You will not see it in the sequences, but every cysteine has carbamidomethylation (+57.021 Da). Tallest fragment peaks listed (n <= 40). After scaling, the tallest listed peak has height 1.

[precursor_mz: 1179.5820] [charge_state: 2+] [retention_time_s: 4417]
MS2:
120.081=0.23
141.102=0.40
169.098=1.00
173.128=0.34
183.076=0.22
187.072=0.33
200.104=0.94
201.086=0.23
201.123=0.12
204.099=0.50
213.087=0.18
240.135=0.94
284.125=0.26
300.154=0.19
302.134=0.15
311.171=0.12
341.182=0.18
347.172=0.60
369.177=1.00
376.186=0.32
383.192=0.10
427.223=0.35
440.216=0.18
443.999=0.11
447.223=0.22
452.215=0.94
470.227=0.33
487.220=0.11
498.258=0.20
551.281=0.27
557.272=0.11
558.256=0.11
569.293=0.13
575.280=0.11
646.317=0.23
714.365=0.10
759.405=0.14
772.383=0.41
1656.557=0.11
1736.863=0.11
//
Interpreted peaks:
y(2) +NA	204.099
y(8)	772.383
b(2) +AQ	200.104
b(3) +F	347.172
b(5) +LD	575.280
b(6) +A	646.317
b(7) +L	759.405
y(2)-NH3	187.072
b(2)-NH3	183.076
b(5)-H2O	557.272
b(5)-NH3	558.256
b(17)-H2O	1736.863
internal-APA	240.135
internal-AET-H2O	284.125
internal-LDA	300.154
internal-AET	302.134
internal-APAA	311.171
internal-EAPA	369.177
internal-FLD	376.186
internal-FLDA	447.223
internal-PAAET	470.227
internal-PSLEA	498.258
internal-PAAETV	569.293
imm. F	120.081
Suggested sequence: AQFLDALNDTPSLEAPAAETVNA
Match confidence: probable, 90%
Calculated monoisotopic mass: 2357.1387 Da | Precursor error: +4.6 ppm | Bond coverage: 7 of 22 | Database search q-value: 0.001 | Measured neutral mass: 2357.149 Da

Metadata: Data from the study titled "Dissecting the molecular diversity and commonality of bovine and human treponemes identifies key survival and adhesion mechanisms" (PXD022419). Recorded for this sample: material: cell pellet. The protease here was trypsin. The instrument in this experiment was Q Exactive.